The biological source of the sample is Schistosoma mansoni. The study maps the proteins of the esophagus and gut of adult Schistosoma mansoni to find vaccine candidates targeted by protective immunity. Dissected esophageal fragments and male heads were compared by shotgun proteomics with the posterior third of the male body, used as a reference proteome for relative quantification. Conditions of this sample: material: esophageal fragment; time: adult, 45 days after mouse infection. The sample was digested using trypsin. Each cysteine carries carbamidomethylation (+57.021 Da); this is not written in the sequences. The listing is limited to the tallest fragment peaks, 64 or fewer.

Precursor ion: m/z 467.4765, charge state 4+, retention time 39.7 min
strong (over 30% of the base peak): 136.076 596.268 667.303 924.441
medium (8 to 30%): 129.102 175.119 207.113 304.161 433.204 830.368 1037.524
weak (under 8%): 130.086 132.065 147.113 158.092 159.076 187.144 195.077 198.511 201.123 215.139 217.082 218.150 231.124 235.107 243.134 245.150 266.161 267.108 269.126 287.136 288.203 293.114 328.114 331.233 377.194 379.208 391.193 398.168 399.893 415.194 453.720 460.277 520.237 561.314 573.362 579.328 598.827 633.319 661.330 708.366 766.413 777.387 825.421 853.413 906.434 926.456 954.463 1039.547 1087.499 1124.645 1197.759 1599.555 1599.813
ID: KHEAIETDIYAYEER, probability 99%
Mods: none
Chemical formula: C82H123N21O29
Calculated mass: 1865.8796 Da
From protein: Spectrin beta chain (A0A3Q0KNV9)
Position in protein: 462-476
Order not shown by the fragments: K1-H2, E3-I5, T7-D8
Fragment assignments: 175.119 [y1], 304.161 [y2], 433.204 [y3], 596.268 [y4], 667.303 [y5], 830.368 [y6], 266.161 [b2], 579.328 [b5], 708.366 [b6], 924.441 [b8], 1037.524 [b9], 158.092 [y1-NH3], 287.136 [y2-NH3], 415.194 [y3-H2O], 377.194 [b3-H2O], 561.314 [b5-H2O], 906.434 [b8-H2O], 453.720 [b8-H2O^2], 207.113 [internal YA-CO], 215.139 [internal IE-CO], 217.082 [internal TD], 235.107 [internal YA], 243.134 [internal IE], 267.108 [internal HE], 293.114 [internal YE], 136.076 [imm Y]